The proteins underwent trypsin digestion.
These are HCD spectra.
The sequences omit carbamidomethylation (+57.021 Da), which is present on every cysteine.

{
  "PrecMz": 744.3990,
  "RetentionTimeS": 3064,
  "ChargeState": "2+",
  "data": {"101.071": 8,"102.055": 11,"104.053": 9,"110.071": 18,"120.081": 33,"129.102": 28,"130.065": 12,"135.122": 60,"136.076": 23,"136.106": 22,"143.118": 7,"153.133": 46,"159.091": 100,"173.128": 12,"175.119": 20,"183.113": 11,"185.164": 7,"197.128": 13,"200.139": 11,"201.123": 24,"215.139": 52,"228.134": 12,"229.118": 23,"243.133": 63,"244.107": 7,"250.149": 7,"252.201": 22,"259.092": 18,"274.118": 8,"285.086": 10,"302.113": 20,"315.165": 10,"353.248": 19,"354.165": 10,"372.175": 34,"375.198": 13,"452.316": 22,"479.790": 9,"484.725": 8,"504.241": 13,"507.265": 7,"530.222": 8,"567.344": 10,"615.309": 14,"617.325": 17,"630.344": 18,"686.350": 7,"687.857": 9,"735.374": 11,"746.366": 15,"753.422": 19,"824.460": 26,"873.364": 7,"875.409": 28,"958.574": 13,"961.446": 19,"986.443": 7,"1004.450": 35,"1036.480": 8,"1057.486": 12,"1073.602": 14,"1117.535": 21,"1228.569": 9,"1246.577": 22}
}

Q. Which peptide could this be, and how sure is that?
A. LDWDK(+6.02)AWDVTVK(+6.02) - 99%

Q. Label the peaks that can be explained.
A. 135.122 y1-H2O; 136.106 y1-NH3; 153.133 y1; 159.091 imm W; 201.123 a2; 229.118 b2; 252.201 y2; 353.248 y3; 452.316 y4; 479.790 y8^2; 507.265 int(WDK(+6.02)A); 530.222 b4; 567.344 y5; 630.344 y10^2; 687.857 y11^2; 735.374 b6; 753.422 y6; 824.460 y7; 958.574 y8; 1036.480 b8; 1073.602 y9; 1117.535 b9-H2O